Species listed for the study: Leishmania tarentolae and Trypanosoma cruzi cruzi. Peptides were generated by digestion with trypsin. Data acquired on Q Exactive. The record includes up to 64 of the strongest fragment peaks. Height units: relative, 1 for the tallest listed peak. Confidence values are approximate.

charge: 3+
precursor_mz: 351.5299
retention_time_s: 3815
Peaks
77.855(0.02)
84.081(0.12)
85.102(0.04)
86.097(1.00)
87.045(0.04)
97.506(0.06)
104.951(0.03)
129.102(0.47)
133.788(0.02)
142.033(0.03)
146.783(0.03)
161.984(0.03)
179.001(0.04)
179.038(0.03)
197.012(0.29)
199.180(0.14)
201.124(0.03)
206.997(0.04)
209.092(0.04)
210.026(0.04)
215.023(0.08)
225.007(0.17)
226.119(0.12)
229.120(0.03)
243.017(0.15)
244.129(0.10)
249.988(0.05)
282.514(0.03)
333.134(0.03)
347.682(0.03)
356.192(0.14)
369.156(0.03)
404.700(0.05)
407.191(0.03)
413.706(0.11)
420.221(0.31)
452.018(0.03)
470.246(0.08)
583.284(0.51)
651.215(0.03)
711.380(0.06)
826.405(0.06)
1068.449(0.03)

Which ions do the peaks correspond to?
y4 420.22
y5 +Y 583.28
y6 +K 711.38
y6++ 356.19
y7 +D 826.41
y7++ 413.71
y8++ +L 470.25
y6-NH3++ 347.68
y7-H2O++ 404.70
a2 199.18
LD-CO internal 201.12
LD internal 229.12
DK internal 244.13
DKY internal 407.19
K-NH3 immonium 84.08
L/I immonium 86.10

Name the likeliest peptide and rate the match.
LLDKYGTSR (0.99)

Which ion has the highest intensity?
The peak at m/z 86.097 is the ion L/I immonium, which here means the immonium ion of leucine or isoleucine.